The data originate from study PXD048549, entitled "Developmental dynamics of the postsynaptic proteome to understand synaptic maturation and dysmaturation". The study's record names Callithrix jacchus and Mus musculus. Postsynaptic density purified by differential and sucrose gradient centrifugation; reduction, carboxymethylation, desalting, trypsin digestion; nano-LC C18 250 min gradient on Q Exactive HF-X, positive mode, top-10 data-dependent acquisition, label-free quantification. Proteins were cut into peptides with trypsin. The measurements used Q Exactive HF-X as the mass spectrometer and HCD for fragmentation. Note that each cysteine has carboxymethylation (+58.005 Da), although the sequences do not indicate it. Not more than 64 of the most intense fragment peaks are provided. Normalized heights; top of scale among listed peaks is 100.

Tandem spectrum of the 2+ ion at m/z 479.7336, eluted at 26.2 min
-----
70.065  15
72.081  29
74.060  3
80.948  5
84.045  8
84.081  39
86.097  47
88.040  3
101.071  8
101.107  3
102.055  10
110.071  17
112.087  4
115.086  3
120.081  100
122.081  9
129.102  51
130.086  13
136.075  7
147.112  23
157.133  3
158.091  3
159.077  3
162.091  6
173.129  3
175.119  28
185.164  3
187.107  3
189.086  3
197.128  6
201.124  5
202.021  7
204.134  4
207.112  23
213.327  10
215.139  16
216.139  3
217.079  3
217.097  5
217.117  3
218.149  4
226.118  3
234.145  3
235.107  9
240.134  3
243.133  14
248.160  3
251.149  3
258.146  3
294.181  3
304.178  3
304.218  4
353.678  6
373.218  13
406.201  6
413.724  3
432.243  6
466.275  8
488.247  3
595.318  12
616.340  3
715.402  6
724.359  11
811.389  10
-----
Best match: FSEEYKR
Assignment confidence: 0.98
Monoisotopic mass: 957.4556 Da | Explained intensity: 43% | Backbone bonds with an ion: 5 of 6 | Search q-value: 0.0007 | Stretches of unproven order: Y5-K6
Fragment ions: 175.119 (y1), 466.275 (y3), 595.318 (y4), 724.359 (y5), 811.389 (y6), 406.201 (y6²⁺), 235.107 (b2), 158.091 (y1-NH3), 353.678 (y5-H2O²⁺), 217.097 (b2-H2O), 207.112 (a2), 84.045 (imm. E-H2O), 84.081 (imm. K-NH3), 101.107 (imm. K), 102.055 (imm. E), 112.087 (imm. R-NH3), 120.081 (imm. F), 136.075 (imm. Y)